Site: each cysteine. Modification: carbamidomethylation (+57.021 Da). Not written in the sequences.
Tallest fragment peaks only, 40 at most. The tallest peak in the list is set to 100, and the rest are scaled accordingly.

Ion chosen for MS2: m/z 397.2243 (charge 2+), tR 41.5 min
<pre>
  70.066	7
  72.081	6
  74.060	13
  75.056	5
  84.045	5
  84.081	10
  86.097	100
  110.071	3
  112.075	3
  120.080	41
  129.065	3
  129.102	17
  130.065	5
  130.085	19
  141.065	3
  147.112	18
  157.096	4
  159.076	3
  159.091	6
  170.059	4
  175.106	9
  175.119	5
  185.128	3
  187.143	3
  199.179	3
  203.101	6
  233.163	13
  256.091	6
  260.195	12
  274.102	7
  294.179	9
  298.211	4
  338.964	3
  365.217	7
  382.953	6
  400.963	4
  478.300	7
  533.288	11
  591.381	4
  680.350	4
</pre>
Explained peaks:
L/I immonium: 86.10
F immonium: 120.08
y1-NH3: 130.09
y1: 147.11
y1-H2O: 129.10
a2: 233.16
T immonium: 74.06
y2: 260.20
y5: 533.29
K-NH3 immonium: 84.08
internal GTD: 274.10
internal GTD-H2O: 256.09
y6: 680.35
internal GT-H2O: 141.07
internal GT: 159.08
Best hit: LFGTDLK (fairly high)
Modifications: none | Chemical formula: C37H60N8O11 | Theoretical neutral mass: 792.4382 Da | Backbone bonds with an ion: 4 of 6 | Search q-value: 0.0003 | Organism: Nitrospira moscoviensis | Measured neutral mass: 792.434 Da

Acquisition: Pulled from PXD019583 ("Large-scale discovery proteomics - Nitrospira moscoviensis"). The sample under study is from Nitrospira moscoviensis. Cleavage enzyme: trypsin. MS/MS acquired on Q Exactive.